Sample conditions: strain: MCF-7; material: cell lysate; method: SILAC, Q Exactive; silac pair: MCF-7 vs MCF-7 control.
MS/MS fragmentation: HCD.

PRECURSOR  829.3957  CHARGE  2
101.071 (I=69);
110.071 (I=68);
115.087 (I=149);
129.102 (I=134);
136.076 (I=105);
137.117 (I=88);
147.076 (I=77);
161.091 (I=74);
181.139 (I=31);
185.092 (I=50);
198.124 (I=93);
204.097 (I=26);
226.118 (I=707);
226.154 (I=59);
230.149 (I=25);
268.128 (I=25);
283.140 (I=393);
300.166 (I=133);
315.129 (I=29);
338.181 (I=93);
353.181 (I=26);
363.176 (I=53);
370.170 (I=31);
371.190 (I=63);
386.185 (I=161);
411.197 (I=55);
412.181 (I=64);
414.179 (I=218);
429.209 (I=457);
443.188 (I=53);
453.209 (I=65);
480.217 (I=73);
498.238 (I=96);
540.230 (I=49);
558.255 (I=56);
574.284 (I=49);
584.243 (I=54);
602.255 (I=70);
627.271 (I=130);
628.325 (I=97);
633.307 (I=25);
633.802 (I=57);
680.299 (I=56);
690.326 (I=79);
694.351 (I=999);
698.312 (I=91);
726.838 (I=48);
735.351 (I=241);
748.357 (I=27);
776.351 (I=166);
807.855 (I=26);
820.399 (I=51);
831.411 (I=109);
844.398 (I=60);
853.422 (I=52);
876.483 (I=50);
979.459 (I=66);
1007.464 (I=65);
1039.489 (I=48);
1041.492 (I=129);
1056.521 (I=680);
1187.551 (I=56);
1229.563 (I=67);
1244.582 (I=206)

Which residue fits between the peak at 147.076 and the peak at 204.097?
Delta = 57.021; match: glycine (G) (residue mass 57.021).

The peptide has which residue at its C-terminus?
The residue is glutamine (Q).

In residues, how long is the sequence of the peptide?
Length: 16 residues.

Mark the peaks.
147.076 -> y1, 204.097 -> y2, 429.209 -> y4, 694.351 -> y7, 831.411 -> y8, 1056.521 -> y10, 1187.551 -> y11, 1244.582 -> y12, 735.351 -> y14 2+, 602.255 -> b6, 1229.563 -> b12, 315.129 -> y3-NH3, 411.197 -> y4-H2O, 412.181 -> y4-NH3, 1039.489 -> y10-NH3, 726.838 -> y14-NH3 2+, 268.128 -> b3-H2O, 453.209 -> b5-H2O, 584.243 -> b6-H2O, 161.091 -> a2, 185.092 -> internal SP, 198.124 -> internal PQ-CO, 226.118 -> internal PQ, 283.140 -> internal PQG, 363.176 -> internal PQH, 370.170 -> internal SPQG, 414.179 -> internal PQGM, 101.071 -> imm Q, 110.071 -> imm H

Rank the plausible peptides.
TSPQGMPQHPPAPQGQ - secure, 99%